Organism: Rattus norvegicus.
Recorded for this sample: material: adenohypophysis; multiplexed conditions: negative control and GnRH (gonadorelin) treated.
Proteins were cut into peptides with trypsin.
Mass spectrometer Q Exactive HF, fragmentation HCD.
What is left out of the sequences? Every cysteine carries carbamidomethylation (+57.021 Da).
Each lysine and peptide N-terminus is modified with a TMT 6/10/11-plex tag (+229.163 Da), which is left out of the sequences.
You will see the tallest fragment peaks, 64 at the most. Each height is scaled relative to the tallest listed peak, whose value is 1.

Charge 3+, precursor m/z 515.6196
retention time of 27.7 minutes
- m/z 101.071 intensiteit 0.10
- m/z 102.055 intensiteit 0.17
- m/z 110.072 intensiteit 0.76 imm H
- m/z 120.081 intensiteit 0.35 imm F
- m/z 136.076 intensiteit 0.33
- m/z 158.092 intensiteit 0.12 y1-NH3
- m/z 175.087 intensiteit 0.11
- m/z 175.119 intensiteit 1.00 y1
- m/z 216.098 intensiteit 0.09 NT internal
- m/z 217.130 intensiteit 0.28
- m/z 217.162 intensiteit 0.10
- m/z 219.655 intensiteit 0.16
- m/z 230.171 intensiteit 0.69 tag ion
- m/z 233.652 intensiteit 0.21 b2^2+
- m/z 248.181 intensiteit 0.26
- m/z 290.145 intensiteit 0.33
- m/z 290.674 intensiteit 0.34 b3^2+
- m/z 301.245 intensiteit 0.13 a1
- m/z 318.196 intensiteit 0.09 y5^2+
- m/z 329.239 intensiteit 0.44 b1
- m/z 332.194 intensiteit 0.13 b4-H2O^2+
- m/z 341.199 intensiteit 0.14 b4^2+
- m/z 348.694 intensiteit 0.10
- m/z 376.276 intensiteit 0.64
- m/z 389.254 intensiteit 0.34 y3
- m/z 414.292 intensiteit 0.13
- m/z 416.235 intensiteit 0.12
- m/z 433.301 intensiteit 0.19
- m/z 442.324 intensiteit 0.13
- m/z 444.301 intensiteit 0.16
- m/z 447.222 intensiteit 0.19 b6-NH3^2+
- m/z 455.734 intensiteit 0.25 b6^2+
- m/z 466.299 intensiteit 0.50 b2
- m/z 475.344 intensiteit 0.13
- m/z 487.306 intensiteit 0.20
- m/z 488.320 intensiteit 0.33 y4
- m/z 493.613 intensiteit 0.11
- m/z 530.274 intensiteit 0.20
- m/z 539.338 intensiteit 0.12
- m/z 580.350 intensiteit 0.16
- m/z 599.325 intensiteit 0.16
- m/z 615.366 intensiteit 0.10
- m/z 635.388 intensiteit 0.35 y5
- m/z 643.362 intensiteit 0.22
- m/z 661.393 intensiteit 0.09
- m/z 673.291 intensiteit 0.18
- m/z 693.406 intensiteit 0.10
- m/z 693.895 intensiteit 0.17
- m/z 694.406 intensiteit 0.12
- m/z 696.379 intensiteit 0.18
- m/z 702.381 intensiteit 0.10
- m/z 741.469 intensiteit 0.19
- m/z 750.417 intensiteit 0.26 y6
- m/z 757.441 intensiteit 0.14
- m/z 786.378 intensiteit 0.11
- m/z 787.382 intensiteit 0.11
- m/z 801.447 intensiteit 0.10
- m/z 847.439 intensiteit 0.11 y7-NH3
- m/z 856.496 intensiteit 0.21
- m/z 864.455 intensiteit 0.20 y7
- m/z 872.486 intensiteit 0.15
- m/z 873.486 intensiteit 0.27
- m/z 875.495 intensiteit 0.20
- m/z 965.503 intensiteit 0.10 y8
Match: VHNTNDFVTLR (prob. 0.99)
Mods: only the fixed ones | Error: +3.9 ppm | Bonds covered: 9 of 10 | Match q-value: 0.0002 | Protein match: Sortilin-related receptor (Sorl1, P0DSP1) | Location: 1635-1645